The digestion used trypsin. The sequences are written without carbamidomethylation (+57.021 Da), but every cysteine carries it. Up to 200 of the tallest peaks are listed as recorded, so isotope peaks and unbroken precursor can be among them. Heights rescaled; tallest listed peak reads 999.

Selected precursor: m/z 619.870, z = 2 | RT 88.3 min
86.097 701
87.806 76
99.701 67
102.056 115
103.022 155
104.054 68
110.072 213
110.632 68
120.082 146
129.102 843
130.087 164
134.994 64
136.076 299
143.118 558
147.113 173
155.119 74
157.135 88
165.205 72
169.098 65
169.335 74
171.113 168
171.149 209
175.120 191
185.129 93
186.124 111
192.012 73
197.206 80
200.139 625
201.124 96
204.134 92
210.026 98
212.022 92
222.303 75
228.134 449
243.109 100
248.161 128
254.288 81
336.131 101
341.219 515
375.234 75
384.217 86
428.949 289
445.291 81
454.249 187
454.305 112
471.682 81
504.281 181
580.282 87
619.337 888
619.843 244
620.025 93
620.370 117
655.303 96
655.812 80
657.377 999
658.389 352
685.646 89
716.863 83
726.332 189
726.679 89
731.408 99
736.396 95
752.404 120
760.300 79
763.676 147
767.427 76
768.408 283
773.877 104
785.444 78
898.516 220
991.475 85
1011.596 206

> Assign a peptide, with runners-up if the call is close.
#1 NLLLQPPMKGK, probability 0.99

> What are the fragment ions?
  657.377 y6+
  129.102 y1-H2O+
  86.097 imm. L/I
  200.139 a2+
  341.219 b3+
  228.134 b2+
  768.408 y7-NH3+
  898.516 y8+
  1011.596 y9+
  454.249 internal PPMK
  147.113 y1+
  130.087 y1-NH3+
  454.305 b4+
  186.124 y2-H2O+
  204.134 y2+
  785.444 y7+
  104.054 imm. M